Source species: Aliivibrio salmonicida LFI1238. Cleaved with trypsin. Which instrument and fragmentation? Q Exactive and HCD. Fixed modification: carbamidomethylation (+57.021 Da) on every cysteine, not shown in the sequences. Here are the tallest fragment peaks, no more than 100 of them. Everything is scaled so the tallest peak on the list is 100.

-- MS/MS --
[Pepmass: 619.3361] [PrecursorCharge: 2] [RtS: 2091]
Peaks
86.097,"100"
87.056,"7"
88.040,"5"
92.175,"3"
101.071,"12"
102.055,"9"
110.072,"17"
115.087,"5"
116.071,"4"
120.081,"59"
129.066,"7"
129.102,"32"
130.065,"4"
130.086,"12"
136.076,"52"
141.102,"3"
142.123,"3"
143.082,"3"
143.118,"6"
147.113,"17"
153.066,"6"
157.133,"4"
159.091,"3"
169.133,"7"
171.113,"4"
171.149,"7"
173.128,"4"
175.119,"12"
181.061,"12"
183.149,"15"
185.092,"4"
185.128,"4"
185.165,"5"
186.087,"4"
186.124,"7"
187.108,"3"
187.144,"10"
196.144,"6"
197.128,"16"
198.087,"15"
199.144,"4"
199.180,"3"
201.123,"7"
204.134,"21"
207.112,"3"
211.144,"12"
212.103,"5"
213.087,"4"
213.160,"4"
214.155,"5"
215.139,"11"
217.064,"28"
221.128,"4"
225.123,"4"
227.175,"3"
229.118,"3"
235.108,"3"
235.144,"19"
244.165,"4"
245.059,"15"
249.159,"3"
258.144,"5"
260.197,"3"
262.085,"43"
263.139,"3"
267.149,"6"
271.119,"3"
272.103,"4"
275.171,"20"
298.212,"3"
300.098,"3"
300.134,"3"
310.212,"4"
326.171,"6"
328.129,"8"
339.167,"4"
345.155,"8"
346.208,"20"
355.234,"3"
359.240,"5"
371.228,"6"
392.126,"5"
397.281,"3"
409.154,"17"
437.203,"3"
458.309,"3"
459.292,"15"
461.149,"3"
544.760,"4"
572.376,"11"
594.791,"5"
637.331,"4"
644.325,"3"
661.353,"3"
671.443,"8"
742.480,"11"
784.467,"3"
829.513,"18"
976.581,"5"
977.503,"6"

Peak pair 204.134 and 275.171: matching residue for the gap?
The gap amounts to 71.037; the matching residue is alanine (A) at residue mass 71.037.

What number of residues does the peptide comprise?
Residues: 12.

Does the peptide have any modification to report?
Yes. On the peptide: oxidation on M1.

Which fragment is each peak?
147.11 is y1, 204.13 is y2, 275.17 is y3, 346.21 is y4, 459.29 is y5, 572.38 is y6, 671.44 is y7, 742.48 is y8, 829.51 is y9, 976.58 is y10, 262.09 is b2, 409.15 is b3, 129.10 is y1-H2O, 130.09 is y1-NH3, 186.12 is y2-H2O, 187.11 is y2-NH3, 258.14 is y3-NH3, 198.09 is b2-CH4SO, 245.06 is b2-NH3, 345.16 is b3-CH4SO, 392.13 is b3-NH3, 101.07 is int(AG-CO), 115.09 is int(AA-CO), 129.07 is int(AG), 143.08 is int(AA), 143.12 is int(AV-CO), 157.13 is int(LA-CO), 171.11 is int(AV), 185.13 is int(LA), 185.17 is int(VI-CO), 199.18 is int(IL-CO), 207.11 is int(FS-CO), 213.16 is int(VI), 227.18 is int(IL), 235.11 is int(FS), 298.21 is int(ILA), 371.23 is int(SAVI), 397.28 is int(AVIL), 86.10 is Imm-L/I, 87.06 is Imm-N, 120.08 is Imm-F

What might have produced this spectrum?
M(ox)NFSAVILAAGK
Match probability: 99%

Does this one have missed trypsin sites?
No missed cleavages.

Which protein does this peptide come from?
Bifunctional protein GlmU (glmU, B6EHG2), residues 1 to 12.